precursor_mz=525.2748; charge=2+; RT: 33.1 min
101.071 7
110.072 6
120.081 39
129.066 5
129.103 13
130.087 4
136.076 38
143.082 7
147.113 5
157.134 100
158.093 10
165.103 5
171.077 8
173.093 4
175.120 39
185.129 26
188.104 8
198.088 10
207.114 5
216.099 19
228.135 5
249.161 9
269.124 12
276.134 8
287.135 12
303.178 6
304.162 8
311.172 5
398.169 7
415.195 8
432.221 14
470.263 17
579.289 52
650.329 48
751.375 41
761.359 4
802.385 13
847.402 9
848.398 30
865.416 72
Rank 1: ALNTAFQER [0.99]
Modifications: none
Precursor error: +4.7 ppm
Matched intensity: 77%
Cleavages seen: 7 of 8
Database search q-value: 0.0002
From protein: Pseudouridine synthase (HMPREF9195_00989, A0AA87TF69)
Residues: 81-89
Stretches of unproven order: A1-L2
Fragment assignments:
* 157.134 = a2+
* 865.416 = y7+
* 579.289 = y4+
* 650.329 = y5+
* 751.375 = y6+
* 175.120 = y1+
* 120.081 = immonium F
* 848.398 = y7-NH3+
* 185.129 = b2+
* 216.099 = internal-NT
* 432.221 = y3+
* 287.135 = y2-NH3+
* 158.093 = y1-NH3+
* 198.088 = internal-NT-H2O
* 847.402 = y7-H2O+
* 276.134 = internal-FQ
* 188.104 = internal-NT-CO
* 304.162 = y2+
* 415.195 = y3-NH3+
* 101.071 = immonium Q
* 228.135 = internal-LN
* 173.093 = internal-TA

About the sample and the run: Sample conditions: organism: Treponema sp. T19; material: cell pellet. Proteolysis was carried out with trypsin. Instrument = Q Exactive.